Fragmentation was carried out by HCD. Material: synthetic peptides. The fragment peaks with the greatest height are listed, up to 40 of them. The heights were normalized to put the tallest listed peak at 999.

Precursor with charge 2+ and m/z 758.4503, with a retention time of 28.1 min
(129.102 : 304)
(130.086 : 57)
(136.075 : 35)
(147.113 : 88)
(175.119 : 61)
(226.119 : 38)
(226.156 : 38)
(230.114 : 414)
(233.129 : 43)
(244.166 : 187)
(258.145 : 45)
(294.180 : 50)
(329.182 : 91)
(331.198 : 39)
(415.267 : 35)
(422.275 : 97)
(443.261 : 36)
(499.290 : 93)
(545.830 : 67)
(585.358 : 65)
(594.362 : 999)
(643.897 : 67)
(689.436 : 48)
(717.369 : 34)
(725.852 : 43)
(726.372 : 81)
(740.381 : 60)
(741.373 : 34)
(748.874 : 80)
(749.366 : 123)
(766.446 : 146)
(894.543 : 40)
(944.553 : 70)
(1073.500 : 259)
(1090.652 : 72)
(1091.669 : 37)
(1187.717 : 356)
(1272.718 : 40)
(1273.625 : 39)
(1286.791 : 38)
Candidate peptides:
1. TQVPPVKPGIPASPK (near certain)
Mods: none
Elemental formula: C70H118N18O19
Monoisotopic mass: 1514.8821 Da
Intensity explained: 71%
Bonds covered: 9 of 14
Residues the ladder does not order: T1-Q2, P5-V6, P8-I10, P11-A12
Fragment ions: 594.362: y12^2, 230.114: b2, 1187.717: y12, 129.102: y1-18, 244.166: y2, 766.446: y8, 422.275: internal-PPVK, 499.290: y5, 329.182: b3, 147.113: y1, 643.897: y13^2, 545.830: y11^2, 585.358: y12-18^2, 130.086: y1-17, 294.180: internal-VPP, 894.543: y9, 331.198: y3, 226.156: y2-18, 1286.791: y13